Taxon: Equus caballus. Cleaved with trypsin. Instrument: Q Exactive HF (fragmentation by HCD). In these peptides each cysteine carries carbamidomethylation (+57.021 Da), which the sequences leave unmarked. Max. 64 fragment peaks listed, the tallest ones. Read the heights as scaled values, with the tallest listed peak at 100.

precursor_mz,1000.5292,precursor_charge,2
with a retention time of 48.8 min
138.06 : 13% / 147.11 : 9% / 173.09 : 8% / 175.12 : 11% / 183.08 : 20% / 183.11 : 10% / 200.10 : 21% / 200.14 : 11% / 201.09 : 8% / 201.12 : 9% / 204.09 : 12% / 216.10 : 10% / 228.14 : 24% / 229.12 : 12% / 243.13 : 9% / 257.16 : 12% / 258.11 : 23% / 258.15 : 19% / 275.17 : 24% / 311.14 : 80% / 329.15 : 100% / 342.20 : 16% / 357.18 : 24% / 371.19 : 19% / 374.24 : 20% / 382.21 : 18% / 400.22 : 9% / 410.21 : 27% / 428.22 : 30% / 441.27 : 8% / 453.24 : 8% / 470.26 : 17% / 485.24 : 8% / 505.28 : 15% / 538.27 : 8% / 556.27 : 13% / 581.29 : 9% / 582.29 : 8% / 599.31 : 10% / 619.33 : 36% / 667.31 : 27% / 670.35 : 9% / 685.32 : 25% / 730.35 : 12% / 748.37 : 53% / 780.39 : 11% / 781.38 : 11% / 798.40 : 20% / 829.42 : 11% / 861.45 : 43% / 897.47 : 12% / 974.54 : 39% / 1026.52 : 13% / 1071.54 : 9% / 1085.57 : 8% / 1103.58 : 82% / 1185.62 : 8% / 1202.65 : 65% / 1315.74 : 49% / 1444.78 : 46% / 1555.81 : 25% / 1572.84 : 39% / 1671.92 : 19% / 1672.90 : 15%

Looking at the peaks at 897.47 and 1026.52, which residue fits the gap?
The spacing comes out at 129.05. That corresponds to glutamate (E), residue mass 129.04.

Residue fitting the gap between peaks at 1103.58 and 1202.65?
It works out to 99.07, which fits valine (V) (residue mass 99.07).

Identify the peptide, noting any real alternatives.
- EAQVQELVELIENMVQK	99%

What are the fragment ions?
147.11 y1
275.17 y2
374.24 y3
505.28 y4
619.33 y5
748.37 y6
861.45 y7
974.54 y8
1103.58 y9
1202.65 y10
1315.74 y11
1444.78 y12
1572.84 y13
1671.92 y14
201.09 b2
329.15 b3
428.22 b4
556.27 b5
685.32 b6
798.40 b7
897.47 b8
1026.52 b9
257.16 y2-18
258.15 y2-17
1085.57 y9-18
1185.62 y10-17
1555.81 y13-17
183.08 b2-18
311.14 b3-18
410.21 b4-18
538.27 b5-18
667.31 b6-18
780.39 b7-18
173.09 a2
400.22 a4
200.10 AQ internal
200.14 QV-28 internal
201.12 VE-28 internal
228.14 QV internal
229.12 VE internal
243.13 EL internal
258.11 QE internal
342.20 ELV internal
357.18 VQE internal
371.19 QEL internal
470.26 VQEL internal

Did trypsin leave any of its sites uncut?
Zero.